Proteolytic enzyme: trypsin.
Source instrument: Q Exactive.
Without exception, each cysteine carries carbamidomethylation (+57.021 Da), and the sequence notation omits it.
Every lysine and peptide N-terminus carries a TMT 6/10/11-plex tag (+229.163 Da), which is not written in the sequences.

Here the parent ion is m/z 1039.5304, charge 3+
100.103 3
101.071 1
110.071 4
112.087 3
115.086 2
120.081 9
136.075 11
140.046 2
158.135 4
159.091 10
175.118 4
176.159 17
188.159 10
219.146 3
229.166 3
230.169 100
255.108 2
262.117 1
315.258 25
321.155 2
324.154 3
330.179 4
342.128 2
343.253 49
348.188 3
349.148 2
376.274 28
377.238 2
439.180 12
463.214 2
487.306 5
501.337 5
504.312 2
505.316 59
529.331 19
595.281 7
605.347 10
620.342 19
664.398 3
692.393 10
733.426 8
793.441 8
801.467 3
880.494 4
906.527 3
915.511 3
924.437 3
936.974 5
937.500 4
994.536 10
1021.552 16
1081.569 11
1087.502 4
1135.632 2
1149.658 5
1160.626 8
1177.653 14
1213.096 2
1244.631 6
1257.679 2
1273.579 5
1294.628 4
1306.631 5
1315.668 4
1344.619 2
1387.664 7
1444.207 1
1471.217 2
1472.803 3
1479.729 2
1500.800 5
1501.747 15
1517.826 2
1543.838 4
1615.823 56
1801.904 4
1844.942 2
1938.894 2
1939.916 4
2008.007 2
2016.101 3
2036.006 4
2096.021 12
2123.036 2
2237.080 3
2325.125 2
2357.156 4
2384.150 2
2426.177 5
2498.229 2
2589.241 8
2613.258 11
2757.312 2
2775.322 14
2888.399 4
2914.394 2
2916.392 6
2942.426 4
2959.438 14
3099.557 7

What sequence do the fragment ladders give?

The neutral mass of the precursor (m/z 1039.5304, 3+) is 3115.569 Da.

From the C-terminus, the y series, with water plus one proton (19.018) as its origin:
y1 376.274: +357.256 = K(+229.16)
y2 505.316: +129.042 = E
y3 620.342: +115.026 = D
y4 733.426: +113.084 = L/I
y5 880.494: +147.068 = F
y ion 994.536: +114.042 = perhaps N, or G + G
y ion 1081.569: +87.033 = S
y ion 1244.631: +163.062 = Y
y ion 1315.668: +71.037 = A
y ion 1501.747: +186.079 = W
y ion 1939.916: +438.169 = a gap, left open
y ion 2096.021: +156.105 = R
Last y ion to whole peptide (MH+): 1020.56 = a gap, left open

Take a proton (1.007) as the start and read the b series from the N-terminus:
b1 343.253: +342.246 = L/I with the terminal +229.16
b2 529.331: +186.078 = W
b3 692.393: +163.062 = Y
b4 793.441: +101.048 = T
b5 906.527: +113.086 = L/I
b6 1021.552: +115.025 = D
b7 1177.653: +156.101 = R
b ion 1500.800: +323.147 = a gap that fits H + W (order open)
b ion 1615.823: +115.023 = D
b ion 1801.904: +186.081 = W
b ion 2036.006: +234.102 = a gap that fits A + Y, or F + S, or H + P (order open)
b ion 2123.036: +87.030 = S
b ion 2237.080: +114.044 = perhaps N, or G + G
b ion 2384.150: +147.070 = F

Partial sequence: LWYTLDR[323.147 Da]DWAYS[114.044 Da]FLDEK. L = Leu or Ile.

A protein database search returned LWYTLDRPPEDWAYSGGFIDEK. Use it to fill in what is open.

323.147: PPE, 323.148 by calculation
114.044: GG, 114.043 by calculation
Its calculated mass is 3115.570 Da, and the precursor gives 3115.569.

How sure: 99%
Fragment assignments: y1 = 376.274 | y2 = 505.316 | y3 = 620.342 | y4 = 733.426 | y5 = 880.494 | y7 = 994.536 | y8 = 1081.569 | y9 = 1244.631 | y10 = 1315.668 | y11 = 1501.747 | y15 = 1939.916 | y16 = 2096.021 | y19(2+) = 1213.096 | y20(2+) = 1294.628 | y21(2+) = 1387.664 | b1 = 343.253 | b2 = 529.331 | b3 = 692.393 | b4 = 793.441 | b5 = 906.527 | b6 = 1021.552 | b7 = 1177.653 | b10 = 1500.800 | b11 = 1615.823 | b12 = 1801.904 | b13(2+) = 936.974 | b14 = 2036.006 | b15 = 2123.036 | b17 = 2237.080 | b18 = 2384.150 | b20(2+) = 1306.631 | y2-H2O = 487.306 | y21-NH3 = 2757.312 | b7-NH3 = 1160.626 | b8-NH3 = 1257.679 | a1 = 315.258 | a2 = 501.337 | a3 = 664.398 | a7 = 1149.658 | a10 = 1472.803 | a14 = 2008.007 | internal GGF = 262.117 | internal PPE = 324.154 | internal PED = 342.128 | internal SGGF = 349.148 | internal PPED = 439.180 | immonium R-NH3 = 112.087 | immonium F = 120.081 | immonium Y = 136.075 | immonium W = 159.091 | tag ion = 230.169